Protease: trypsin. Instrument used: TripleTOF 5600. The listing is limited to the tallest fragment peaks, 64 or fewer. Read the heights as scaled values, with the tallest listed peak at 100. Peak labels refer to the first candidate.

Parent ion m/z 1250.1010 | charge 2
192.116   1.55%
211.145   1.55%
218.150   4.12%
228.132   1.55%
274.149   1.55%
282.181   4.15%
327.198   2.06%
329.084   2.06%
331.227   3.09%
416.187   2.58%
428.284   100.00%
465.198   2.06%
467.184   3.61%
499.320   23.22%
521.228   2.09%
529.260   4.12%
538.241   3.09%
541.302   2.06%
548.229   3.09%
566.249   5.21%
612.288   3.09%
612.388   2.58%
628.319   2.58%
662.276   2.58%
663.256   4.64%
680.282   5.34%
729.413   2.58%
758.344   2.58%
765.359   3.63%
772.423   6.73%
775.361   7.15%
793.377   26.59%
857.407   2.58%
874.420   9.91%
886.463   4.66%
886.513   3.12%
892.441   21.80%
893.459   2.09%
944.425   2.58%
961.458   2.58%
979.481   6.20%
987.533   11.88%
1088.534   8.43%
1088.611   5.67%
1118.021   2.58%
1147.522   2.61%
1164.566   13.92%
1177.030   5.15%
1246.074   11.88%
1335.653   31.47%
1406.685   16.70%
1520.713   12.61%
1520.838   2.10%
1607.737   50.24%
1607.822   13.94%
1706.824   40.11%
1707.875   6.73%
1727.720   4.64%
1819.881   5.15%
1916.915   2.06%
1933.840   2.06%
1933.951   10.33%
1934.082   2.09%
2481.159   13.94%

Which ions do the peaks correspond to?
  211.145 int PL
  218.150 y(2)
  282.181 int LAP
  428.284 y(4)
  467.184 b(4)
  499.320 y(5)
  548.229 b(5)-H2O
  566.249 b(5)
  662.276 b(6)-H2O
  663.256 b(6)-NH3
  680.282 b(6)
  775.361 b(7)-H2O
  793.377 b(7)
  874.420 b(8)-H2O
  892.441 b(8)
  961.458 b(9)-H2O
  979.481 b(9)
  987.533 y(9)
  1118.021 y(21)²⁺
  1147.522 b(11)-NH3
  1164.566 b(11)
  1335.653 y(12)
  1406.685 y(13)
  1520.713 y(14)
  1607.737 y(15)
  1706.824 y(16)
  1727.720 b(16)
  1819.881 y(17)
  1916.915 y(18)-NH3
  1933.951 y(18)

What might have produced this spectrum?
YTSDVNIVSNASC[Carbamidomethyl]TTNC[Carbamidomethyl]LAPLAK
P(correct): 99%

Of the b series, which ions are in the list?
b4, b5, b6, b7, b8, b9, b11 and b16.